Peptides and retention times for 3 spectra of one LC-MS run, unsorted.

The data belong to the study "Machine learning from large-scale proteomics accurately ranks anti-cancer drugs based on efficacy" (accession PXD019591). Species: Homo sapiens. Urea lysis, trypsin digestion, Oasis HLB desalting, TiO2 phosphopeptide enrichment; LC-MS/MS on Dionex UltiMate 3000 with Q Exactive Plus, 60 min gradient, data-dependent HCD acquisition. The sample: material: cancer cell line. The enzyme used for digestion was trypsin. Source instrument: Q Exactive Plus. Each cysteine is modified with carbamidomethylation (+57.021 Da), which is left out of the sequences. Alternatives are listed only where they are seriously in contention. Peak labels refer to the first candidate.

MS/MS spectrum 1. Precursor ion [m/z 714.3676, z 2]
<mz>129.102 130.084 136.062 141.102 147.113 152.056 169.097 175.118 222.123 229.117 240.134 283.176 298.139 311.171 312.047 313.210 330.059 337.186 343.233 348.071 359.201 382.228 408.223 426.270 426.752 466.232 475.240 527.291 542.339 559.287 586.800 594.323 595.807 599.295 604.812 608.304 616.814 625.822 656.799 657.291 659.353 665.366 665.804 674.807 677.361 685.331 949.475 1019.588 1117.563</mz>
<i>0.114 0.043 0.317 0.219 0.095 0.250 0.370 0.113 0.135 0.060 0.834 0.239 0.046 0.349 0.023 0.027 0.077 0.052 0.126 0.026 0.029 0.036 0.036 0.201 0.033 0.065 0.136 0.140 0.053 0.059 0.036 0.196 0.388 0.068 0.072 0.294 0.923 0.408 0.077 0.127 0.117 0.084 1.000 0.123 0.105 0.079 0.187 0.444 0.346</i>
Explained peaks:
147.113,y1
343.233,y3
949.475,y8
475.240,y8 2+
1117.563,y10
559.287,y10 2+
169.097,b2
240.134,b3
311.171,b4
408.223,b5
129.102,y1-H2O
130.084,y1-NH3
426.270,y4-H3PO4
466.232,y8-H2O 2+
1019.588,y10-H3PO4
222.123,b3-H2O
141.102,a2
283.176,a4
298.139,internal PAE
337.186,internal PAAP
594.323,internal PAPAEK
Likeliest peptide: APAAPAPAEKT(ph)PVK
How sure: very high, 99%
RT: 28.6 min

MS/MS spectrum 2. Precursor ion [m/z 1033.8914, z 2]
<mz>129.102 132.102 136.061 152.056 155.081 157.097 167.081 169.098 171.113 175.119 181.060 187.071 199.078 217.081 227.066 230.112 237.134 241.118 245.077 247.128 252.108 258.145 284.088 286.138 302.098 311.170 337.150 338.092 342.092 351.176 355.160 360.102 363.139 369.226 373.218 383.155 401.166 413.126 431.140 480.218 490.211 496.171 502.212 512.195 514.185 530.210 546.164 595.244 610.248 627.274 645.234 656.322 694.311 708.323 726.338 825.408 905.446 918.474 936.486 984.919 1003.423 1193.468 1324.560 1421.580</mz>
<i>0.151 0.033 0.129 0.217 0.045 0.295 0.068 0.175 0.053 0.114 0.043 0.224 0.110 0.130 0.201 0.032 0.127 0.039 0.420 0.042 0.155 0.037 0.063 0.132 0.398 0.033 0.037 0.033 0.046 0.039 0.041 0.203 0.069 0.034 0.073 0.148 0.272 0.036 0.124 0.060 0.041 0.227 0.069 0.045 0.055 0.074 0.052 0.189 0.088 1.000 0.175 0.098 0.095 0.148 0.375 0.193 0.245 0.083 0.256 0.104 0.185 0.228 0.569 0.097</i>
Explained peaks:
132.102,y1
247.128,y2
490.211,y4
627.274,y5
726.338,y6
825.408,y7
157.097,b2
286.138,b3
401.166,b4
530.210,b5
645.234,b6
610.248,y5-NH3
708.323,y6-H2O
1324.560,y12-H3PO4
383.155,b4-H2O
512.195,b5-H2O
129.102,a2
258.145,a3
502.212,a5
187.071,internal GE
217.081,internal ED-CO
227.066,internal ED-H2O
237.134,internal VH
245.077,internal ED
252.108,internal HN
284.088,internal GED-H2O
302.098,internal GED
342.092,internal DED-H2O
351.176,internal VHN
360.102,internal DED
431.140,internal GEDE
480.218,internal VHNE
Likeliest peptide: VGEDEDGS(ph)DEEVVHNEDI
How sure: very high, 99%
RT: 46.7 min

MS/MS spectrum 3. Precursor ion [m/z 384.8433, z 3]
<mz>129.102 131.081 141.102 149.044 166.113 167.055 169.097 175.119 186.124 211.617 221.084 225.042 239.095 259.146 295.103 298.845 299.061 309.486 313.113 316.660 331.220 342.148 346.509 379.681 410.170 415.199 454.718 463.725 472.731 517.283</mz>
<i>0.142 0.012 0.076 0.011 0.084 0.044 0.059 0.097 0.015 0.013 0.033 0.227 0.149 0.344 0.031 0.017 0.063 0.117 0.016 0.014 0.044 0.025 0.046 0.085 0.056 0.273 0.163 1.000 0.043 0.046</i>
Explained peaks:
175.119,y1
331.220,y2
166.113,y2 2+
517.283,y4
259.146,y4 2+
316.660,y5 2+
342.148,y9 3+
379.681,y7-H3PO4 2+
415.199,y8-H3PO4 2+
463.725,y9-H3PO4 2+
169.097,b4-NH3 2+
Likeliest peptide: KPAGS(ph)DGERR
How sure: very high, 99%
RT: 18.5 min